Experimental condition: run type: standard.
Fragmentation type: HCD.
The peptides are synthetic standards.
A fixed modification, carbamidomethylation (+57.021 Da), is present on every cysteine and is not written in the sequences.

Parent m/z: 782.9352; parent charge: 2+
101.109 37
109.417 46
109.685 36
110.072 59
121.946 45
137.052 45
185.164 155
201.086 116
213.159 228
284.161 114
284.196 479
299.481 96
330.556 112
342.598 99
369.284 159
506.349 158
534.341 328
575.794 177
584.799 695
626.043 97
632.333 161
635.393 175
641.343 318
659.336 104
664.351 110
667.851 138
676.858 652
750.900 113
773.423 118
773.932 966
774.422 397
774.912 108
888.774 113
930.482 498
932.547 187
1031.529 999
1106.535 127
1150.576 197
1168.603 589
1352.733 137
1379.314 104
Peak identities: 110.072 is H immonium, 185.164 is a2, 213.159 is b2, 284.196 is b3, 506.349 is a5, 534.341 is b5, 575.794 is y9-H2O^2, 584.799 is y9^2, 632.333 is y10-H2O^2, 635.393 is b6, 641.343 is y10^2, 667.851 is y11-H2O^2, 676.858 is y11^2, 773.932 is p-H2O^2, 774.422 is p-NH3^2, 930.482 is y7, 1031.529 is y8, 1150.576 is y9-H2O, 1168.603 is y9
Likeliest peptide: LVALHTFGLFYQR
Reliability: strong
Calculated mass: 1563.8562 Da; Error: -0.2 ppm; Matched intensity: 77%; Bonds covered: 5 of 12